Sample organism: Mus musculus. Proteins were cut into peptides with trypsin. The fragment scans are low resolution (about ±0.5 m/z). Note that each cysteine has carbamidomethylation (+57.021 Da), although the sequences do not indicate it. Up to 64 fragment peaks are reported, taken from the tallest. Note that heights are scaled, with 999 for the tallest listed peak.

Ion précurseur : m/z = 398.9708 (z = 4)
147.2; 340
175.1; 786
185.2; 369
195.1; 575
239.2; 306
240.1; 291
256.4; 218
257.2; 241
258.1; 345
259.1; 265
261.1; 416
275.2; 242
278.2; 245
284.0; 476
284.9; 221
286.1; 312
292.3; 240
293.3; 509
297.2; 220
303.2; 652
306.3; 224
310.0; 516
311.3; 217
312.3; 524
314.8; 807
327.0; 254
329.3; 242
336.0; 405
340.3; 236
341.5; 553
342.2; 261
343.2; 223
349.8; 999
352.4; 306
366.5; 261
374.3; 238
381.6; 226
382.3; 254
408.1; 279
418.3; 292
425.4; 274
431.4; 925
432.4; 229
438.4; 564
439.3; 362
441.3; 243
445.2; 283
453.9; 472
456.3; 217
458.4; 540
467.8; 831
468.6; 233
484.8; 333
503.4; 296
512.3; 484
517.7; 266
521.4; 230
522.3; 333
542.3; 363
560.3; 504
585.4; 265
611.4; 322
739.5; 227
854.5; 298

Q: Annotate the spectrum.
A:
  175.1 y1
  303.2 y2
  374.3 y3
  431.4 y4
  560.3 y5
  512.3 b4
  611.4 b5
  467.8 b8++
  418.3 y8-H2O++
  432.4 y4 isotope

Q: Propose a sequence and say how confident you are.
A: VRQKVEHGVEGAQR
Probability correct: 0.99